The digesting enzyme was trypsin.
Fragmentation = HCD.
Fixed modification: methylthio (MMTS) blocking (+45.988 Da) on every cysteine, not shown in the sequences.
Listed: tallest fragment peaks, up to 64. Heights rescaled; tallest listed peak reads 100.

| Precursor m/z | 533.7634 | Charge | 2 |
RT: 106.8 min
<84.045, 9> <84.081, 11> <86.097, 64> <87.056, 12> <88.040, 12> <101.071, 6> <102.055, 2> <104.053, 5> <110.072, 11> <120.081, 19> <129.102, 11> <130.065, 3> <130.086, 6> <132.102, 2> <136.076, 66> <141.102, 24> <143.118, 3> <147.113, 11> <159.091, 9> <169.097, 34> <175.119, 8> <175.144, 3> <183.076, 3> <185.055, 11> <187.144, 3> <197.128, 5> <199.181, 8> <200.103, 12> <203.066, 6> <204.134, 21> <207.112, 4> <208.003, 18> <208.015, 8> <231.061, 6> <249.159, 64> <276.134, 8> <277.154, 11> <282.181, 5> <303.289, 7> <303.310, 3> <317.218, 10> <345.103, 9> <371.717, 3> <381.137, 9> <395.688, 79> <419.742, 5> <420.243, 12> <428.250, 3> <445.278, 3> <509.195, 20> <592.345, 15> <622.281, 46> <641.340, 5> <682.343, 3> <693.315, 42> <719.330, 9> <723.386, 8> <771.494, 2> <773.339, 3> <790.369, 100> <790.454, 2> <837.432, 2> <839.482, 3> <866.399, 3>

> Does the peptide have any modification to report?
None to report.

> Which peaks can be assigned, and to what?
y7 (790.369) | y7^2 (395.688) | imm. Y (136.076) | imm. L/I (86.097) | a2 (249.159) | y5 (622.281) | y6 (693.315) | internal-PA (169.097) | internal-PA-CO (141.102) | y4 (509.195) | b2 (277.154) | y3 (381.137) | imm. Q-NH3 (84.045) | y1 (175.119) | imm. Q (101.071) | internal-LPA (282.181) | y7-NH3 (773.339)

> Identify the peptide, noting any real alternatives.
1) YLPALQGCR, very strong, 99%

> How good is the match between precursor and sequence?
Theoretical m/z = 533.7623, thus error = +2.1 ppm.

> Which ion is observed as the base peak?
m/z 790.369 represents y7, namely the last 7 residues (PALQGCR), charge 1+.

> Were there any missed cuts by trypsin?
No, none.